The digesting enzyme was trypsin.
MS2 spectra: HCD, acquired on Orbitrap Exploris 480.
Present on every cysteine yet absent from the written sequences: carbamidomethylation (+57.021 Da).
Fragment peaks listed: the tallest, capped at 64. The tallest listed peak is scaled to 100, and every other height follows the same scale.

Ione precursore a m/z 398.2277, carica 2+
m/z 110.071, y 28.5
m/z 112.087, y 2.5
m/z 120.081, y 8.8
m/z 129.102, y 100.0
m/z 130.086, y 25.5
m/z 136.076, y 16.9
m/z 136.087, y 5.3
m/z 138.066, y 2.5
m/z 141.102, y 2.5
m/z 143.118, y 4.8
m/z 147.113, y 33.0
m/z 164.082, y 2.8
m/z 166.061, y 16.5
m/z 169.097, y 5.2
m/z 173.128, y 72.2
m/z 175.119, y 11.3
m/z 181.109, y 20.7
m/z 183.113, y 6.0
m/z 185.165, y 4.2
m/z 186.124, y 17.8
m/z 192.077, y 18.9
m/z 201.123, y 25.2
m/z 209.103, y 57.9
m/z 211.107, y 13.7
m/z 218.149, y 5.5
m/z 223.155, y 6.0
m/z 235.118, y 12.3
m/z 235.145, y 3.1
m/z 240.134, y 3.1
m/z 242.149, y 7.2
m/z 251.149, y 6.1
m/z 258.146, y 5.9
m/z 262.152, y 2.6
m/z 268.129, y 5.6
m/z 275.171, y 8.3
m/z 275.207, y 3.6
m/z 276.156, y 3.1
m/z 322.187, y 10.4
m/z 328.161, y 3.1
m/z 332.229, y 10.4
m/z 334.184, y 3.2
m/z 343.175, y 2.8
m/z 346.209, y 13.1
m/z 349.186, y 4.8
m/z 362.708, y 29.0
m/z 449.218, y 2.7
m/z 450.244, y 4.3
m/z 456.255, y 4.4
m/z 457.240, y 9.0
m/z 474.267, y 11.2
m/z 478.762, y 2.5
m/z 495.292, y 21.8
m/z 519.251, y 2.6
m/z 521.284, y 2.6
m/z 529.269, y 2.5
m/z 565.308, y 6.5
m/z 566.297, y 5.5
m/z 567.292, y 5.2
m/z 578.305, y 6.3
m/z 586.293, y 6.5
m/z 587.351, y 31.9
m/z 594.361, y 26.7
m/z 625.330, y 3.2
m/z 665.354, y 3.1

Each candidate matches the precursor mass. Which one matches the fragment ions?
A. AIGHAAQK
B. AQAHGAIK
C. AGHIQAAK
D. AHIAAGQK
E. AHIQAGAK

E
Matching b and y ions: 7 for A, 2 for B, 4 for C, 8 for D and 12 for E.

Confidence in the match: high
Fragment annotation:
ion	m/z
imm. H	110.071
y1-H2O	129.102
y1-NH3	130.086
y1	147.113
a2	181.109
y2-NH3	201.123
b2	209.103
y2	218.149
int. HI-CO	223.155
int. IQ	242.149
int. HI	251.149
y3-NH3	258.146
y3	275.171
b3	322.187
int. QAGA	328.161
y4	346.209
y7^2	362.708
b4	450.244
y5-NH3	457.240
y5	474.267
b5	521.284
b6	578.305
y6	587.351